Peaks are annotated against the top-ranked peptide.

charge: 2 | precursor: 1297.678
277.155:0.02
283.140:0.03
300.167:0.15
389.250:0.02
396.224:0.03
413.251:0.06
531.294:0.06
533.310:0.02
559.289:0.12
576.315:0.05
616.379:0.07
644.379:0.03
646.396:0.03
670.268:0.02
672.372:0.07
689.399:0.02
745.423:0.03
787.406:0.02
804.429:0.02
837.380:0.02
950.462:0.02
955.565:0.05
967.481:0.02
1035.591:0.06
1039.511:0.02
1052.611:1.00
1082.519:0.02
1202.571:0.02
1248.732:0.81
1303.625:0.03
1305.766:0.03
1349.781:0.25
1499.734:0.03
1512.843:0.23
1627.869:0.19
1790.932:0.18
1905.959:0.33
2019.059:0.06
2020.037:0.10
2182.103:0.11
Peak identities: 389.250 is y3 +TLR, 616.379 is y5 +NL, 745.423 is y6 +E, 955.565 is y8 +PL, 1052.611 is y9 +P, 1248.732 is y11 +PV, 1349.781 is y12 +T, 1512.843 is y13 +Y, 1627.869 is y14 +D, 1790.932 is y15 +Y, 1905.959 is y16 +D, 2019.059 is y17 +I, 2182.103 is y18 +Y, 300.167 is b3 +AGK[Carbamyl], 413.251 is b4 +L, 576.315 is b5 +Y, 689.399 is b6 +I, 804.429 is b7 +D, 967.481 is b8 +Y, 1082.519 is b9 +D, 1035.591 is y9-NH3, 283.140 is b3-NH3, 396.224 is b4-NH3, 559.289 is b5-NH3, 672.372 is b6-NH3, 787.406 is b7-NH3, 950.462 is b8-NH3, 277.155 is int. LY
Potential peptides:
  AGK[Carbamyl]LYIDYDYTPVPPLENLTLR | 0.85
  [Carbamyl]-AGKLYIDYDYTPVPPLENLTLR | 0.05
Chemical formula: C120H184N28O36; Calculated monoisotopic mass: 2593.3428 Da; Matched intensity: 91%

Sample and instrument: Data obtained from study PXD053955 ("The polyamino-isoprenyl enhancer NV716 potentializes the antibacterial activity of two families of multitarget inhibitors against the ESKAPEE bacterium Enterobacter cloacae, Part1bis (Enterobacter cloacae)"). organism=Enterobacter cloacae. Conditions of this sample: strain: ATCC 23355; material: cell lysate; extract: streptavidin enrichment of click-labelled proteins. The peptides come from proteins digested with trypsin. Instrument | Q Exactive Plus. Where isotope peaks gave a fragment's charge, it was converted to its singly charged m/z.